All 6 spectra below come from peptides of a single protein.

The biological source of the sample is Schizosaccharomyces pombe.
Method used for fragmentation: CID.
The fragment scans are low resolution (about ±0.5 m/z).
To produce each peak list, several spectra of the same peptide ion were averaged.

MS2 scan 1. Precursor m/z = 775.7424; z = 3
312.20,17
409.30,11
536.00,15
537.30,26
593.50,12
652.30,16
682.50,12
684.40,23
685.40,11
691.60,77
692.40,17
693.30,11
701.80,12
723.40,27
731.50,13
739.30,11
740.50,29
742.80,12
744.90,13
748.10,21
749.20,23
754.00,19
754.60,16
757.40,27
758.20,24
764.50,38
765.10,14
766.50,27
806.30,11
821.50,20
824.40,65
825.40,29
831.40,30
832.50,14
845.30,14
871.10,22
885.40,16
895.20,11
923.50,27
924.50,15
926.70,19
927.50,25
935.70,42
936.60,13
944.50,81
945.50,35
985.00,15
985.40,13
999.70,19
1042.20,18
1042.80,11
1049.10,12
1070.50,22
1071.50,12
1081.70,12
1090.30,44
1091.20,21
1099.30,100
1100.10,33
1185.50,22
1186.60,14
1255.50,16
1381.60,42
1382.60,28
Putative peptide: KNNVEVFLPVDFVTADKFDK (prob. 0.99)
Fragment matches:
409.30,y3
536.00,y9++
537.30,y4
593.50,y10++
652.30,y5
684.40,b6
685.40,b6 isotope
691.60,y12++
701.80,b12++
723.40,y6
748.10,y13++
821.50,y14++
824.40,y7
825.40,y7 isotope
831.40,b7
832.50,b7 isotope
871.10,y15++
895.20,b16++
923.50,y8
924.50,y8 isotope
927.50,b8-NH3
935.70,y16++
944.50,b8
945.50,b8 isotope
985.00,y17++
1042.20,y18++
1070.50,y9
1071.50,y9 isotope
1090.30,b19++
1099.30,y19++
1185.50,y10
1186.60,y10 isotope
1381.60,y12
1382.60,y12 isotope

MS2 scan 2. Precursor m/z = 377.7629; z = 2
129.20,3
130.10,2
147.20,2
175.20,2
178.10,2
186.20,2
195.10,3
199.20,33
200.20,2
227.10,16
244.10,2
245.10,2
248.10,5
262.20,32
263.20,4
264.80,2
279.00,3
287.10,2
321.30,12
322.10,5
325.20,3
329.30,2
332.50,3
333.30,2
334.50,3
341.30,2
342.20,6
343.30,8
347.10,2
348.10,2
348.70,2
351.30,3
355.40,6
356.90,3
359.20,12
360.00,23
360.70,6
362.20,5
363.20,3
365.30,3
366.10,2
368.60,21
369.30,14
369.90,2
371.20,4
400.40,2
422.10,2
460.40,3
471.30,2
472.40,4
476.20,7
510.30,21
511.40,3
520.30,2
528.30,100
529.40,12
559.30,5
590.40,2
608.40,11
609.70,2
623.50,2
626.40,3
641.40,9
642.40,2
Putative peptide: LLGKPVK (prob. 0.99)
Fragment matches:
147.20,y1
199.20,a2
227.10,b2
321.30,y6++
325.20,y3-H2O
343.30,y3
368.60,p-H2O++
510.30,y5-H2O
511.40,y5-H2O isotope
528.30,y5
529.40,y5 isotope
608.40,b6
641.40,y6
642.40,y6 isotope

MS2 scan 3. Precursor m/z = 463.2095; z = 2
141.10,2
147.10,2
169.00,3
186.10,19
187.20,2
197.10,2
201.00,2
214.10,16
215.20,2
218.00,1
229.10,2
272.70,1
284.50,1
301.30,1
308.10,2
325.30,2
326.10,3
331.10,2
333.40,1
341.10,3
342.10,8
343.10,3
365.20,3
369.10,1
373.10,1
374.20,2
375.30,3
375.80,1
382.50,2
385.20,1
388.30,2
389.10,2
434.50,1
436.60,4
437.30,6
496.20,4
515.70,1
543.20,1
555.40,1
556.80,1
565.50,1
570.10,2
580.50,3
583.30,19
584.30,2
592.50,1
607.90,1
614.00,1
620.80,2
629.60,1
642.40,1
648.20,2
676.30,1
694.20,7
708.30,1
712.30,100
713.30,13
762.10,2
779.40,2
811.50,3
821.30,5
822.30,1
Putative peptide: NVESMM[+15.9949]AK (prob. 0.90); else NVESM[+15.9949]MAK (prob. 0.10)
Localization is not certain.
Fragment matches (first sequence):
186.10,a2
214.10,b2
325.30,b3-H2O
326.10,b3-NH3
365.20,y3
496.20,y4
583.30,y5
584.30,y5 isotope
694.20,y6-H2O
712.30,y6
713.30,y6 isotope
811.50,y7

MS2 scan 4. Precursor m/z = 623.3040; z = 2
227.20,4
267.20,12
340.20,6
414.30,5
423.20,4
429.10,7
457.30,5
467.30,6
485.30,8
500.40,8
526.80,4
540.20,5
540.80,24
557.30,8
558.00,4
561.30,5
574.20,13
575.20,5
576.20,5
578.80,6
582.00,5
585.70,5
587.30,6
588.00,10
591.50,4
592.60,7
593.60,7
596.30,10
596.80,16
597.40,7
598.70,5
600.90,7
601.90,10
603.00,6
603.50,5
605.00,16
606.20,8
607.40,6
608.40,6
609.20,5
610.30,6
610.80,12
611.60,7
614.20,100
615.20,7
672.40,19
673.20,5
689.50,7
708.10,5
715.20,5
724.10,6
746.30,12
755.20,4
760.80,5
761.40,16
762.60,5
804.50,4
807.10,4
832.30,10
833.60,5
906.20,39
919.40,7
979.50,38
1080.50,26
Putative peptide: LIIC[+57.0215]GGM[+15.9949]AFTF (prob. 0.99)
Fragment matches:
227.20,b2
267.20,y2
340.20,b3
414.30,y3
467.30,y4-H2O
485.30,y4
500.40,b4
557.30,b5
596.30,b6-H2O
746.30,y7
761.40,b7
762.60,b7 isotope
832.30,b8
906.20,y8
979.50,b9
1080.50,b10

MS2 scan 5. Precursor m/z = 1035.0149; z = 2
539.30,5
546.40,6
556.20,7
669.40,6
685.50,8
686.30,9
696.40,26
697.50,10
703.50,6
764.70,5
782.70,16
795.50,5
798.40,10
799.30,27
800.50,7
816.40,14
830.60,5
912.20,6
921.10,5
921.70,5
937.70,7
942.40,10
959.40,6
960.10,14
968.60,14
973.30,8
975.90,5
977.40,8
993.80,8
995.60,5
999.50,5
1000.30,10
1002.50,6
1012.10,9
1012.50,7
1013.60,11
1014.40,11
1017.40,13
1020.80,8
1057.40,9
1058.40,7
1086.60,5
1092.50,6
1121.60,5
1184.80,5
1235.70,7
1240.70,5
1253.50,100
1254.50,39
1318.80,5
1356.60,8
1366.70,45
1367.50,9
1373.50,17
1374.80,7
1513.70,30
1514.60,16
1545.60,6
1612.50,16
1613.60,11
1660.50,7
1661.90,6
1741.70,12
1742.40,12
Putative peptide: NNVEVFLPVDFVTADKFD (prob. 0.99)
Fragment matches:
539.30,b5-NH3
556.20,b5
686.30,b6-NH3
696.40,y6
697.50,y6 isotope
703.50,b6
795.50,y7
798.40,b7-H2O
799.30,b7-NH3
816.40,b7
921.10,y16++
942.40,y8
968.60,b17++
995.60,b9-NH3
1012.50,b9
1057.40,y9
1058.40,y9 isotope
1235.70,y11-H2O
1253.50,y11
1254.50,y11 isotope
1356.60,b12-NH3
1366.70,y12
1367.50,y12 isotope
1373.50,b12
1513.70,y13
1514.60,y13 isotope
1545.60,b14
1612.50,y14
1613.60,y14 isotope
1741.70,y15

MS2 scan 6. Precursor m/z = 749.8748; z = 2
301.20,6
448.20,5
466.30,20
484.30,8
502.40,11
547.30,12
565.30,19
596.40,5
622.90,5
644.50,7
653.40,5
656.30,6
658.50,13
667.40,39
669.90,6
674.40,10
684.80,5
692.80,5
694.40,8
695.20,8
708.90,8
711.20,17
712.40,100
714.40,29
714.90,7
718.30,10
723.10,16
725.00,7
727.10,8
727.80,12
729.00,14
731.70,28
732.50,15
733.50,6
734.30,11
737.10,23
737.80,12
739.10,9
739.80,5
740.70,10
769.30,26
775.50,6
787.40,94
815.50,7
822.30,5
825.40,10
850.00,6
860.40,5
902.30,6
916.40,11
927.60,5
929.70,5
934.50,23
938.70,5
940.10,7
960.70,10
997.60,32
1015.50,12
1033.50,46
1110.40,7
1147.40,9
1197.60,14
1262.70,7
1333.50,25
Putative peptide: SLTSLGDIFVNDAF (prob. 0.99)
Fragment matches:
448.20,y4-H2O
466.30,y4
484.30,b5-H2O
502.40,b5
547.30,y5-H2O
565.30,y5
656.30,b7-H2O
674.40,b7
694.40,y6-H2O
712.40,y6
740.70,p-H2O++
769.30,b8-H2O
787.40,b8
825.40,y7
916.40,b9-H2O
934.50,b9
997.60,y9
1015.50,b10-H2O
1033.50,b10
1110.40,y10
1147.40,b11
1197.60,y11
1262.70,b12
1333.50,b13

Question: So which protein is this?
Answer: Phosphoglycerate kinase (pgk1, O60101).

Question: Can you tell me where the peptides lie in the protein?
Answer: LLGKPVK (87-93), SLTSLGDIFVNDAF (151-164), LIICGGMAFTF (231-241), NVESMMAK (262-269), KNNVEVFLPVDFVTADKFDK (272-291), NNVEVFLPVDFVTADKFD (273-290).

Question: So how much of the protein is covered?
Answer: Together they cover 60 out of 414 residues (14%).